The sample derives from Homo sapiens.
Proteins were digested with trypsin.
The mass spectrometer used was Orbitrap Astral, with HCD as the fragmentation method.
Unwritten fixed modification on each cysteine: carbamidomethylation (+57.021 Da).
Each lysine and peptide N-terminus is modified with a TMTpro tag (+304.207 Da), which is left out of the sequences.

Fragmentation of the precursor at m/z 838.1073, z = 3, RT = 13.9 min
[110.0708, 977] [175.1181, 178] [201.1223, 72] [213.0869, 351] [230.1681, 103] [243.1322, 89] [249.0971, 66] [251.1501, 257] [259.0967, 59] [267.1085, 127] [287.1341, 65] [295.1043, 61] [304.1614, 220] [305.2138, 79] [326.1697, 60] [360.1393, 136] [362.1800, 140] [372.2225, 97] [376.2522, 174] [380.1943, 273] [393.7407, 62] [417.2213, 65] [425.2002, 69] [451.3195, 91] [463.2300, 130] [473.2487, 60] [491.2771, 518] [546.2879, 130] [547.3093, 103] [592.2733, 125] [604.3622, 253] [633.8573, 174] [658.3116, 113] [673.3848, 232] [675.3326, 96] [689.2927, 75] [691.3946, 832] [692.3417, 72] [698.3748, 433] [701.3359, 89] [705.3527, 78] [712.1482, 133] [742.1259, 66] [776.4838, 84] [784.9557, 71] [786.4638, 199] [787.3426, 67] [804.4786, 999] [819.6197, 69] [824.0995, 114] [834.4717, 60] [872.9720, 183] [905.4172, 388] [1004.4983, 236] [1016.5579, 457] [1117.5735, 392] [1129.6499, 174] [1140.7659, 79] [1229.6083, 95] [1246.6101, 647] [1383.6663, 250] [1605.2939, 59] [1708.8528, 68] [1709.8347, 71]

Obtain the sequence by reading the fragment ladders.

The precursor has m/z 838.1073 and charge 3+, which gives a neutral mass of 2511.300 Da.

Take water plus a proton (19.018) as the start and read the y series from the C-terminus:
y1 175.1181: +156.1003 = R
y2 304.1614: +129.0433 = E
y4 546.2879: +242.1265 = maybe E + L/I; order not shown
y5 675.3326: +129.0447 = E
y7 905.4172: +230.0846 = maybe E + T; order not shown
y8 1004.4983: +99.0811 = V
y9 1117.5735: +113.0752 = L/I
y10 1246.6101: +129.0366 = E
y11 1383.6663: +137.0562 = H
What is left from the last y ion to MH+: 1128.64 = a gap, not read here

b ladder, starting at 1.007 for a proton, read from the N-terminus:
b1 376.2522: +375.2449 = A with the terminal +304.21
b2 491.2771: +115.0249 = D
b3 604.3622: +113.0851 = L/I
b4 691.3946: +87.0324 = S
b5 804.4786: +113.0840 = L/I
b7 1016.5579: +212.0793 = maybe D + P; order not shown
b8 1129.6499: +113.0920 = L/I

These singly charged ions give only part of the sequence: ADLSL{212.0793}LHELV{230.0846}E{242.1265}ER. I and L are not distinguished.

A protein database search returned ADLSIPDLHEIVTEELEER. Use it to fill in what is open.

212.0793 = PD (calculated 212.080)
230.0846 = TE (calculated 230.090)
242.1265 = LE (calculated 242.127)
Whole peptide: calculated 2511.303 Da, measured 2511.300.

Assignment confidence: 0.99
Explained peaks: 175.1181 = y1, 304.1614 = y2, 546.2879 = y4, 675.3326 = y5, 905.4172 = y7, 1004.4983 = y8, 1117.5735 = y9, 1246.6101 = y10, 1383.6663 = y11, 692.3417 = y11++, 1708.8528 = y14, 376.2522 = b1, 491.2771 = b2, 604.3622 = b3, 691.3946 = b4, 804.4786 = b5, 1016.5579 = b7, 1129.6499 = b8, 633.8573 = b9++, 698.3748 = b10++, 287.1341 = y2-NH3, 658.3116 = y5-NH3, 787.3426 = y6-NH3, 673.3848 = b4-H2O, 786.4638 = b5-H2O, 776.4838 = a5, 201.1223 = int LS, 213.0869 = int PD, 243.1322 = int EI, 249.0971 = int HE-H2O, 251.1501 = int LH, 267.1085 = int HE, 326.1697 = int IPD, 360.1393 = int TEE, 362.1800 = int LHE-H2O, 380.1943 = int LHE, 463.2300 = int PDLH, 592.2733 = int PDLHE, 705.3527 = int PDLHEI, 110.0708 = imm H, 305.2138 = cleaved tag